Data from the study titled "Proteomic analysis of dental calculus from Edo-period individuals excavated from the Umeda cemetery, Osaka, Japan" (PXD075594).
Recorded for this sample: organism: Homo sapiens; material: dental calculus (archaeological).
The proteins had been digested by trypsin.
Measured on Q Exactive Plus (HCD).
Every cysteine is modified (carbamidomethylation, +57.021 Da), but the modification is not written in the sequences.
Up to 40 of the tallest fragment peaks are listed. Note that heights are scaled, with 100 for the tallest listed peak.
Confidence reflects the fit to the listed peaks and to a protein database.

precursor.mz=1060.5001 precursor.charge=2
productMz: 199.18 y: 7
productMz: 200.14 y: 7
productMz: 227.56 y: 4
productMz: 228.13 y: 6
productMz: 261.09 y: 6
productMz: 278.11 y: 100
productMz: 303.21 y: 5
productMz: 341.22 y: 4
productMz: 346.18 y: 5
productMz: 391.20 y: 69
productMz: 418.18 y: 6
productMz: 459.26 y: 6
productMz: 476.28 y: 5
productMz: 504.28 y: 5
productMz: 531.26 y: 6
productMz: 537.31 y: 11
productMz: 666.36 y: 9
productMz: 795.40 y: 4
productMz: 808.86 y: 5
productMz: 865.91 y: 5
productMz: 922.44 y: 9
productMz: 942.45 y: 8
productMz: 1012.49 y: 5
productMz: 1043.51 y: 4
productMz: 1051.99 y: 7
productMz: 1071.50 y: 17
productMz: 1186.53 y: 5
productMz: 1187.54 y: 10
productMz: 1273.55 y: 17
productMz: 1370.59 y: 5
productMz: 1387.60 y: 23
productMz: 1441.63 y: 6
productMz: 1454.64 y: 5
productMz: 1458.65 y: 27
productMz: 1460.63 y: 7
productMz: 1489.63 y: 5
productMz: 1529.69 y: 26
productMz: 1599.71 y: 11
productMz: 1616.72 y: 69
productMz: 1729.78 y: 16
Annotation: y2 at 303.21, y4 at 537.31, y5 at 666.36, y6 at 795.40, y7 at 942.45, y8 at 1071.50, y9 at 1186.53, y10 at 1273.55, y11 at 1387.60, y12 at 1458.65, y13 at 1529.69, y14 at 1616.72, y14 2+ at 808.86, y15 at 1729.78, b2 at 278.11, b3 at 391.20, b4 at 504.28, b13 at 1454.64, y11-NH3 at 1370.59, y12-NH3 at 1441.63, y14-NH3 at 1599.71, b2-NH3 at 261.09, a4 at 476.28, precursor-NH3 2+ at 1051.99, int. NL-CO at 200.14, int. NL at 228.13, int. NLI at 341.22
Peptide: YNLISAANSDEFEEAYRK [near certain]
Mods: none; Matched intensity: 86%; Backbone bonds with an ion: 14 of 17; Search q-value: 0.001; Precursor neutral mass: 2118.986 Da